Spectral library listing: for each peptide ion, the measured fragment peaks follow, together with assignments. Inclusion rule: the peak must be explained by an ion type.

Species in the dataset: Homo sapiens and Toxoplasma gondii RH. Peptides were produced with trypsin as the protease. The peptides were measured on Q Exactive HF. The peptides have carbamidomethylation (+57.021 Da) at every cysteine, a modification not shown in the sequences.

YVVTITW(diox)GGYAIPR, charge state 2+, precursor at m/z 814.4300
136.076, 45 = Y immonium
175.120, 21 = y1+
201.124, 16 = internal VT
215.140, 11 = internal TI
235.144, 92 = a2+
255.146, 13 = y2-NH3+
263.139, 83 = b2+
272.172, 64 = y2+
282.181, 13 = internal AIP
445.247, 37 = b4-H2O+
456.294, 19 = y4+
619.357, 13 = y5+
676.380, 24 = y6+
683.356, 14 = y12++
733.400, 164 = y7+
934.447, 188 = y8-NH3+
951.470, 227 = y8+
1052.517, 999 = y9+
1165.606, 441 = y10+
1266.654, 764 = y11+
1365.719, 481 = y12+
Assignment confidence: very likely, 90%

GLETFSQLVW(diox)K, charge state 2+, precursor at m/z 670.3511
120.081, 174 = F immonium
129.103, 81 = y1-H2O+
143.118, 225 = a2+
147.113, 63 = y1+
171.113, 129 = b2+
329.185, 105 = internal SQL
348.156, 207 = y2-NH3+
365.183, 276 = y2+
464.252, 330 = y3+
476.253, 81 = internal FSQL
577.338, 345 = y4+
688.364, 196 = y5-NH3+
705.389, 124 = y5+
792.431, 999 = y6+
939.496, 769 = y7+
1040.556, 821 = y8+
1169.573, 283 = y9+
Assignment confidence: very likely, 90%

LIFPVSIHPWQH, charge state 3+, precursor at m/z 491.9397
110.072, 85 = H immonium
120.081, 184 = F immonium
156.077, 104 = y1+
169.134, 78 = internal PV-CO
197.130, 48 = internal PV
199.181, 287 = a2+
201.124, 41 = internal SI
217.134, 53 = internal FP-CO
227.176, 104 = b2+
233.166, 62 = internal IF-CO
245.129, 41 = internal FP
251.152, 32 = internal IH
261.160, 34 = internal IF
267.109, 58 = y2-NH3+
284.133, 143 = y2+
320.170, 27 = internal SIH-H2O
338.183, 72 = internal SIH
344.197, 22 = internal FPV
412.199, 252 = internal PWQ
452.723, 72 = y7++
470.215, 116 = y3+
534.304, 172 = internal PVSIH
549.260, 84 = y4-H2O+
567.269, 999 = y4+
704.330, 126 = y5+
817.425, 165 = y6+
904.440, 514 = y7+
1003.514, 353 = y8+
Assignment confidence: near certain, 99%